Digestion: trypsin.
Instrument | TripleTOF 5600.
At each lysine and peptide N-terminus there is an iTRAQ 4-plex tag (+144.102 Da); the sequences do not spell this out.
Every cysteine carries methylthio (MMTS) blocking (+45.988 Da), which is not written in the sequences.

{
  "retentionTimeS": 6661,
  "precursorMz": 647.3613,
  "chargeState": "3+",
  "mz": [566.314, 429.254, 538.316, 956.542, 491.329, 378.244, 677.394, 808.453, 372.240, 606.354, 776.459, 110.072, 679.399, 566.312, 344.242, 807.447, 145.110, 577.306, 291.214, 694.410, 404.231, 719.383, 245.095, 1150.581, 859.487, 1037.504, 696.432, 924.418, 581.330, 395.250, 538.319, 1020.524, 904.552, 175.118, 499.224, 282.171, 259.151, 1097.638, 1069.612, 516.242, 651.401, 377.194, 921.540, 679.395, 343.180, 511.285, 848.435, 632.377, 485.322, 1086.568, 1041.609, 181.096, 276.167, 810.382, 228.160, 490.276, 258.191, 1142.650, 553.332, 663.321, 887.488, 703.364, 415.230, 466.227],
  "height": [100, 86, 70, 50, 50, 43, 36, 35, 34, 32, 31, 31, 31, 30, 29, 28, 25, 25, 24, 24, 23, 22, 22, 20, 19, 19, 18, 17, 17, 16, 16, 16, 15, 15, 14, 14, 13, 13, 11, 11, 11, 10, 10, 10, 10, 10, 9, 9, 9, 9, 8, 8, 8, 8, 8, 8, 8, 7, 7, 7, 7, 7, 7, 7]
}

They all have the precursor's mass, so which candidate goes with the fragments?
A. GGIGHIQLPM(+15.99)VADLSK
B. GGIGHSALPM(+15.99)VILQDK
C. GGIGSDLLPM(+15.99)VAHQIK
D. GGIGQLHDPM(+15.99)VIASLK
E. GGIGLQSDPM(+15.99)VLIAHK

Option A, GGIGHIQLPM(+15.99)VADLSK. b and y ions that find a matching peak: 13 for A, 5 for B, 4 for C, 8 for D and 4 for E.

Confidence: 99%
Fragment matches: 110.07 -> imm(H); 145.11 -> intact tag; 245.10 -> int PM(+15.99); 259.15 -> b2; 291.21 -> y1; 344.24 -> a3; 372.24 -> b3; 378.24 -> y2; 404.23 -> b7++; 429.25 -> b4; 491.33 -> y3; 538.32 -> a5; 566.31 -> b5; 606.35 -> y4; 651.40 -> a6; 677.39 -> y5; 679.40 -> b6; 776.46 -> y6; 807.45 -> b7; 956.54 -> y8-CH4SO